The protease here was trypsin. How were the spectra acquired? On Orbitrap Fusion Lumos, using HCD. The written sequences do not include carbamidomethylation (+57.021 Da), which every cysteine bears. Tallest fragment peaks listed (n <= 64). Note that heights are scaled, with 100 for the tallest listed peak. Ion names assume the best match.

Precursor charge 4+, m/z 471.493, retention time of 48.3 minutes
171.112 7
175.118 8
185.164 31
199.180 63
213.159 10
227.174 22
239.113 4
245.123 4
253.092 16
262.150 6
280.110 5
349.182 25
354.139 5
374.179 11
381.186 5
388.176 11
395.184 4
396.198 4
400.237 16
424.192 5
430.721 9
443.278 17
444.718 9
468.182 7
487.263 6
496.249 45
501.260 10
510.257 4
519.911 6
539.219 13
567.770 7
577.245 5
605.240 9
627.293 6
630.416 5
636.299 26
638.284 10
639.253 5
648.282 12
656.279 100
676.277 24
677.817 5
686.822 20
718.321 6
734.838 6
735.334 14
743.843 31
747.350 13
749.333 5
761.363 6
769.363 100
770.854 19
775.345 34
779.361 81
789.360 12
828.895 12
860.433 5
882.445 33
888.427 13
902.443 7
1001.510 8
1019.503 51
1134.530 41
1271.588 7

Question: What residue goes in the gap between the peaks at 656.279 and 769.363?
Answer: The distance between the peaks is 113.084, which fits the residue mass of leucine or isoleucine (L/I), 113.084.

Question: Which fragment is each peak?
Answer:
y1 +R 175.118
y2 +S 262.150
y3 +S 349.182
y4 +F 496.249
y5 +C 656.279
y6 +L 769.363
y7 +I 882.445
y8 +H 1019.503
y8++ 510.257
y9 +D 1134.530
y9++ 567.770
y10 +H 1271.588
y10++ 636.299
y11++ +T 686.822
y12++ +N 743.843
y13++ +A 779.361
y13+++ 519.911
y14++ +V 828.895
b2 +LL 227.174
b9 1001.510
b9++ 501.260
y2-NH3 245.123
y5-NH3 639.253
y10-H2O++ 627.293
y11-H2O++ 677.817
y12-H2O++ 734.838
y12-NH3++ 735.334
y13-NH3++ 770.854
a2 199.180
int VA 171.112
int LV-CO 185.164
int LV 213.159
int TH 239.113
int HD 253.092
int THD 354.139
int ANTH 424.192
int NTHD 468.182

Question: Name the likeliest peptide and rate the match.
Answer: LLVANTHDHILCFSSR
How sure: 99%

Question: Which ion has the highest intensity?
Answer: That's y5 at m/z 656.279, in other words the last 5 residues (CFSSR), charge 1+.

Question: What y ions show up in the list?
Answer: y1, y2, y3, y4, y5, y6, y7, y8, y9, y10, y11, y12, y13 and y14.

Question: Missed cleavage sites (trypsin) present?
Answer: Missed sites: 0.